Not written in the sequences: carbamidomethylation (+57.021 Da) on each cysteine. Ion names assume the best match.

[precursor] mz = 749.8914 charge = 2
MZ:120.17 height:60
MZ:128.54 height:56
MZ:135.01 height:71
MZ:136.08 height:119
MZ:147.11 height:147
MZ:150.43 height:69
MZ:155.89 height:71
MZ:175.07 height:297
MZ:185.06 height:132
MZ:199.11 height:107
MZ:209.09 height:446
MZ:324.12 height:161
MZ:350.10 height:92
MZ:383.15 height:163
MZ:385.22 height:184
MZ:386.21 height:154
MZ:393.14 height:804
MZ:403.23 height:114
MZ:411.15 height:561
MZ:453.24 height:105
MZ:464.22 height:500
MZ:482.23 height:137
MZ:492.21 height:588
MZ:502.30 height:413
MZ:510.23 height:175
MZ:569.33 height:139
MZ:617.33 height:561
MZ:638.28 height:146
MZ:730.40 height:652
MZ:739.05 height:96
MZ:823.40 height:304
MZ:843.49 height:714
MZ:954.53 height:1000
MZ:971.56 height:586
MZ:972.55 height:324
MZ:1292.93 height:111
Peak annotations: y1 147.11, y3 403.23, y4 502.30, y5 617.33, y6 730.40, y7 843.49, y8 971.56, y3-H2O 385.22, y3-NH3 386.21, y8-NH3 954.53, b2-H2O 209.09, b3-H2O 324.12, b4-H2O 411.15, b5-H2O 510.23, b6-H2O 638.28, a2 199.11
Interpretation: EPDSVQLLDVQQK (0.99)
Modifications: none; Share of listed intensity explained: 59%; From protein: Coatomer subunit alpha (LOC113495443, A0A7E5VNQ1); Residues: 473-485; Species: Trichoplusia ni; Neutral mass: 1497.768 Da

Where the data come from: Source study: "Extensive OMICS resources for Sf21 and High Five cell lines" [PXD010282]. The study's record names Spodoptera frugiperda and Trichoplusia ni. Sample details: strain: High Five; material: cells; extract: tryptic peptides, high pH reversed-phase prefractionated; method: MaxQuant Andromeda peak list, HCD FTMS. Enzymatic digestion was performed using trypsin. Fragment peaks have been charge-reduced to 1+ wherever their charge could be determined.